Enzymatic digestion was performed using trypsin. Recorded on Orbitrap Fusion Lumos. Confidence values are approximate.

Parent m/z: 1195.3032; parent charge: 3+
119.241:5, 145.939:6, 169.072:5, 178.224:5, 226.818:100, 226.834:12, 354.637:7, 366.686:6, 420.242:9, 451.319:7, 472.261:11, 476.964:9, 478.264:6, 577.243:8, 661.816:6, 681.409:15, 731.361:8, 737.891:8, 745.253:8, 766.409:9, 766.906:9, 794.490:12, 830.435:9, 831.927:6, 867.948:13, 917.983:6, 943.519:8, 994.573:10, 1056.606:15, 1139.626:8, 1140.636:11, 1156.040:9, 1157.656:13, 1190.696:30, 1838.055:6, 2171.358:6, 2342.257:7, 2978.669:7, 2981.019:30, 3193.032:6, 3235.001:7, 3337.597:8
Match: [TMTpro]-N[Deamidated]SHSVIITPGYGMAVAQAQYPVAEITEK[TMTpro]
Confidence in the match: 0.98
Competing matches: none in contention
Elemental formula: C148[13C]14H257N35[15N]4O49S; Matched intensity: 42%; Bond coverage: 14 of 27; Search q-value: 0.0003; Measured neutral mass: 3582.888 Da
Matched peaks: {"b1": 420.242, "y1": 451.319, "b6^2": 472.261, "internal PGYGMA": 577.243, "y3": 681.409, "b4": 731.361, "b11^2": 737.891, "b12^2": 766.409, "b12^2 iso1": 766.906, "y4": 794.490, "b5": 830.435, "b13^2": 831.927, "b6": 943.519, "y6": 994.573, "b7": 1056.606, "b8-18": 1139.626, "b8-17": 1140.636, "b8": 1157.656, "y8": 1190.696}